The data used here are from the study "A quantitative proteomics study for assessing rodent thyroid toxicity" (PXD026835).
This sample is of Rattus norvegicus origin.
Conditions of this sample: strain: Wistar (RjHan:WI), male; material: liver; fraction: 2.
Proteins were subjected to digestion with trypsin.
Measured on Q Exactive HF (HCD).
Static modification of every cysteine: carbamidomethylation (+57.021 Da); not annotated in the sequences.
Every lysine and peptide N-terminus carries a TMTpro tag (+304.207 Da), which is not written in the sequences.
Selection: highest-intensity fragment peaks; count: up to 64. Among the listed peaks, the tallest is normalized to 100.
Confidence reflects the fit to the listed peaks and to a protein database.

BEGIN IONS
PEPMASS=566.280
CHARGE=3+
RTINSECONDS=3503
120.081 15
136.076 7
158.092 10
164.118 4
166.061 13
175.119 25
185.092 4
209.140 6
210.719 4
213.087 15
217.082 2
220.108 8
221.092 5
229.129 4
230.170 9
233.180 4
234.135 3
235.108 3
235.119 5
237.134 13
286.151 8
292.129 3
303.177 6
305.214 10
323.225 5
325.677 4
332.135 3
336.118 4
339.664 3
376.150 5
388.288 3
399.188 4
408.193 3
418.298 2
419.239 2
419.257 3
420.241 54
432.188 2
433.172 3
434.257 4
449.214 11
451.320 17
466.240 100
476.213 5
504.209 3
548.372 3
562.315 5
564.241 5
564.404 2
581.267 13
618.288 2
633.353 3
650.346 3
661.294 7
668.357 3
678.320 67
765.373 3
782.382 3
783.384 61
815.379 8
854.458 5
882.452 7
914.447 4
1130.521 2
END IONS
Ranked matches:
  N(deam)FTDVHPDYGAR 0.99
Modified residues: deamidation on N1
Formula: C69[13C]7H110N18[15N]2O24
Theoretical neutral mass: 1695.8177 Da
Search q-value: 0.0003
Protein: Catalase (Cat, P04762)
Protein's organism: Rattus norvegicus
Observed mass: 1695.818 Da
Interpreted peaks: 120.081 = imm. F; 136.076 = imm. Y; 158.092 = y1-NH3; 175.119 = y1; 185.092 = int(PD-CO); 209.140 = int(VH-CO); 213.087 = int(PD); 217.082 = int(TD); 221.092 = int(YG); 229.129 = y2-NH3; 235.119 = int(HP); 237.134 = int(VH); 286.151 = y3-NH3; 292.129 = int(YGA); 303.177 = y3; 305.214 = whole tag; 336.118 = int(DYG); 339.664 = y6++; 376.150 = int(PDY); 399.188 = y7-H2O++; 408.193 = y7++; 420.241 = b1; 433.172 = int(PDYG); 449.214 = y4-NH3; 466.240 = y4; 504.209 = int(PDYGA); 564.241 = y5-NH3; 581.267 = y5; 650.346 = b3-H2O; 661.294 = y6-NH3; 668.357 = b3; 678.320 = y6; 765.373 = b4-H2O; 783.384 = b4; 815.379 = y7; 854.458 = a5; 882.452 = b5; 914.447 = y8; 1130.521 = y10